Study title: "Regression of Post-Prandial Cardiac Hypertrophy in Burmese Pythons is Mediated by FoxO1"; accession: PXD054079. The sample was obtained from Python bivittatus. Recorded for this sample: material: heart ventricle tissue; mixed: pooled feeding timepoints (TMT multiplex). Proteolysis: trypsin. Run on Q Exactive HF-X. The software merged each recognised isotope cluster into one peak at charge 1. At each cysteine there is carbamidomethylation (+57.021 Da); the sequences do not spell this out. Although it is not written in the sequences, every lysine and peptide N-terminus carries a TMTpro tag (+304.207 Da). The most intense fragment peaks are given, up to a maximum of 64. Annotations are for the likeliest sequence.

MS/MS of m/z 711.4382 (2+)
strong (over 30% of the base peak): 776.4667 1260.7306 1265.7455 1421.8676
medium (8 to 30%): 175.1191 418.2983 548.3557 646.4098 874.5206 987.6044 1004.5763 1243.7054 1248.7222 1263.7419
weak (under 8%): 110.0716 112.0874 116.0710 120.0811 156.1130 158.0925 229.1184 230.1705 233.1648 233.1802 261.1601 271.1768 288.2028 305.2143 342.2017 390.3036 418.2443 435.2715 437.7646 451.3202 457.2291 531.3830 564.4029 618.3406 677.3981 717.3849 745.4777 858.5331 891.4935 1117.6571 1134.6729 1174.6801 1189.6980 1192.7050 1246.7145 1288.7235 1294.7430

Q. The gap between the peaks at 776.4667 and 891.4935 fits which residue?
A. Gap 115.0268: aspartate (D), residue mass 115.0269.

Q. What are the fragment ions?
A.
175.1191 → y1
288.2028 → y2
435.2715 → y3
548.3557 → y4
677.3981 → y5
776.4667 → y6
891.4935 → y7
1004.5763 → y8
418.2983 → b1
531.3830 → b2
646.4098 → b3
745.4777 → b4
874.5206 → b5
987.6044 → b6
1134.6729 → b7
158.0925 → y1-NH3
271.1768 → y2-NH3
418.2443 → y3-NH3
390.3036 → a1
1421.8676 → prec
342.2017 → internal VEI
457.2291 → internal LDVE
112.0874 → imm R-NH3
120.0811 → imm F
305.2143 → cleaved tag

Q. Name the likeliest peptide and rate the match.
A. LLDVEIFLR - 0.99